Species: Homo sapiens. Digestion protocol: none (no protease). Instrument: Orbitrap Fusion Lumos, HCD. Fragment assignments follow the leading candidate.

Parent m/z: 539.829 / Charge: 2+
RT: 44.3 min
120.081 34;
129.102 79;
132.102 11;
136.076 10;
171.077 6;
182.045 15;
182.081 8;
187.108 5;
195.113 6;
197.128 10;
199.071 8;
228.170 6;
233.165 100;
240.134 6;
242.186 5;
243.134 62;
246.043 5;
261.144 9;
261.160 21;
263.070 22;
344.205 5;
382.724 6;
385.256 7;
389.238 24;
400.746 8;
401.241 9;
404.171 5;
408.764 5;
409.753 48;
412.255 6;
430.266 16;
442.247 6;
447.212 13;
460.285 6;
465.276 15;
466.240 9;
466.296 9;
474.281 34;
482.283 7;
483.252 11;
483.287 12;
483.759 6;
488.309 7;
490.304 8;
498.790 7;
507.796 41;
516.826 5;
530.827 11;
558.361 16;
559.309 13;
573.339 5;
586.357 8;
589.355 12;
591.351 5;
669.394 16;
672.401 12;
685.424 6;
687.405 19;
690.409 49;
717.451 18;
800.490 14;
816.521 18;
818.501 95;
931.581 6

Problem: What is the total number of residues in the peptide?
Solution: Residues: 9.

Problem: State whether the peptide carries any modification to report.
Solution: No, none.

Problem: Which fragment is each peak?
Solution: y1 +L 132.10; y2 +E 261.14; y3 +K 389.24; y4 +V 488.31; y5 +T 589.36; y8 +IKT 931.58; y8^2 466.30; b2 +FI 261.16; b4 +KT 490.30; b5 +T 591.35; b6 +V 690.41; b8^2 +KE 474.28; y2-H2O 243.13; y7-H2O^2 400.75; b5-H2O 573.34; b6-H2O 672.40; b7-NH3^2 401.24; b8-H2O^2 465.28; a2 233.17; precursor-H2O^2 530.83; internal-VK 228.17; internal-IK 242.19; internal-KTTV 430.27; immonium F 120.08

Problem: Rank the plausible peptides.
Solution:
#1 FIKTTVKEL (confidence 95%)

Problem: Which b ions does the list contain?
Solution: b2, b4, b5, b6 and b8.

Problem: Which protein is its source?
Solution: Protein DEK (DEK, P35659), residues 365 to 373.

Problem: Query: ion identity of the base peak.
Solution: That's a2 at m/z 233.165, in other words the first 2 residues (FI), charge 1+, minus CO.